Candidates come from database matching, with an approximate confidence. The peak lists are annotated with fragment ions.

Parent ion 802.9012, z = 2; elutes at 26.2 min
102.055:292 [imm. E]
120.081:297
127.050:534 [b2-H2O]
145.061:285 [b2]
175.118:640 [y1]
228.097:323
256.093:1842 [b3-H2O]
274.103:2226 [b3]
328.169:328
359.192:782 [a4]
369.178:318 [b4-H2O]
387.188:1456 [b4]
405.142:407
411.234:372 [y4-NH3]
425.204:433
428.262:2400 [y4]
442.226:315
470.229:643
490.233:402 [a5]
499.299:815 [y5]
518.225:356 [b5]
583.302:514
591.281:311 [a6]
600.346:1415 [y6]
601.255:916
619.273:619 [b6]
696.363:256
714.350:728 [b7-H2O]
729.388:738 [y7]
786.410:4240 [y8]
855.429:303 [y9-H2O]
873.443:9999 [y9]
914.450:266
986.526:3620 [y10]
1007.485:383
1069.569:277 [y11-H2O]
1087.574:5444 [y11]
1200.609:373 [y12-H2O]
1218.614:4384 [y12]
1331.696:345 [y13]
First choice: GSEIMTISGETAPGVR, probability 99%
Elemental formula: C66H113N19O25S
Calculated monoisotopic mass: 1603.7876 Da
Precursor mass error: +0.2 ppm
Bond coverage: 12 of 15
Source protein: Major facilitator superfamily MFS_1 (Amuc_1424, B2UKX3)
Position in protein: 349-364
Protein's organism: Akkermansia muciniphila
Precursor neutral mass: 1603.788 Da

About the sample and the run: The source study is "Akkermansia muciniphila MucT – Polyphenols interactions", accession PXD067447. The sample was prepared from Akkermansia muciniphila ATCC BAA-835. Experimental condition: strain: MucT (ATCC BAA-835); material: cells; medium: basal medium; treatment: vehicle control; time: 21 h. enzyme=trypsin. The instrument was Orbitrap Exploris 480, and the fragmentation method was HCD.